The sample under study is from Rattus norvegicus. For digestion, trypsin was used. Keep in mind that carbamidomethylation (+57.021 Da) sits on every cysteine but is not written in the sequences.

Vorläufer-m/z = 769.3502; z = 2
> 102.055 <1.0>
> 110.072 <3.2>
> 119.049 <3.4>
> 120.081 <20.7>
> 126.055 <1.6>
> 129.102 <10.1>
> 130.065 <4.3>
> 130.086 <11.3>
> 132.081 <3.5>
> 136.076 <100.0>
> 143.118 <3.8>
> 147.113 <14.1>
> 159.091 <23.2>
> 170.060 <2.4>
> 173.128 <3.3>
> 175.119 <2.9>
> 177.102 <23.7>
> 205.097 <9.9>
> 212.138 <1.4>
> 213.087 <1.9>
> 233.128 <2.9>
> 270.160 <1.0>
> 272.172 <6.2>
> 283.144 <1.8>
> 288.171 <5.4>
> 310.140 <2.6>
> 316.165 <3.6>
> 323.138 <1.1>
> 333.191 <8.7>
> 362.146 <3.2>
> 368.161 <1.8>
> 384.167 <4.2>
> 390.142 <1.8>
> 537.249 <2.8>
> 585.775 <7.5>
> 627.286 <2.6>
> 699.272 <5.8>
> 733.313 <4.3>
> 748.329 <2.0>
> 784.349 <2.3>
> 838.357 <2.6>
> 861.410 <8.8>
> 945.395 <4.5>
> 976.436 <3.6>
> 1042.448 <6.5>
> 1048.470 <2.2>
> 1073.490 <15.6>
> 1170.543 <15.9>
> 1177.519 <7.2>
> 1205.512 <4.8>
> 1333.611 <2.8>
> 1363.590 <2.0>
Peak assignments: y1 +K (147.113), y2 +W (333.191), y5 +YTE(+21.98) (748.329), y6 +I (861.410), y7 +D (976.436), y8 +P (1073.490), y8(2+) (537.249), y9 +P (1170.543), y9(2+) (585.775), y10 +Y (1333.611), b2 +GF (205.097), b3 +Y (368.161), b10 (1205.512), y1-H2O (129.102), y1-NH3 (130.086), y2-NH3 (316.165), a2 (177.102), a10 (1177.519), internal PD (213.087), internal PPD (310.140), imm. F (120.081), imm. Y (136.076), imm. W (159.091)
Suggested sequence: GFYPPDIYTEWK + a sodium ion in place of a proton (+21.982 Da) (site open), high, 90%